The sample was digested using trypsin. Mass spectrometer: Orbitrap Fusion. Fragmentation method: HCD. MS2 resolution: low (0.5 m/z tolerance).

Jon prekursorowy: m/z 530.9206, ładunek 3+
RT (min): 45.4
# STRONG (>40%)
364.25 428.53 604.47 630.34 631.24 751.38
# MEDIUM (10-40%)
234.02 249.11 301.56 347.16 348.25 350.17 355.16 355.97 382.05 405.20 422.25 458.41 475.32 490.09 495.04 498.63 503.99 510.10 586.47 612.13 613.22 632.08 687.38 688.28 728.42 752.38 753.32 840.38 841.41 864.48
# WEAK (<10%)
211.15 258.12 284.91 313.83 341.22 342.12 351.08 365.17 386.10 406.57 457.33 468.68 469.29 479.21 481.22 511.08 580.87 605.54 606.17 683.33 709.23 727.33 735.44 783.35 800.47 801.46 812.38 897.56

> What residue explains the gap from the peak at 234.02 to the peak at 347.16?
Here the gap is 113.14, a match for leucine or isoleucine (L/I) with its residue mass of 113.08.

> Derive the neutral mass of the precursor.
That works out to 1589.740 Da: (m/z − 1.00728) × 3.

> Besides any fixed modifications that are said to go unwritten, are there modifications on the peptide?
Yes, list oxidation on M8.

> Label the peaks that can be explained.
234.02 y2 +SK, 347.16 y3 +I, 475.32 y4 +Q, 604.47 y5 +E, 751.38 y6 +M(ox), 864.48 y7 +L, 481.22 y8(2+) +P, 382.05 b3 +DEH, 630.34 b5 +FT, 727.33 b6 +P, 364.25 b6(2+), 840.38 b7 +L, 457.33 y4-18, 631.24 b5 isotope, 752.38 y6 isotope, 841.41 b7 isotope

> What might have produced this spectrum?
DEHFTPLM(ox)EQISK
Estimated confidence: 0.99
Other contenders: none found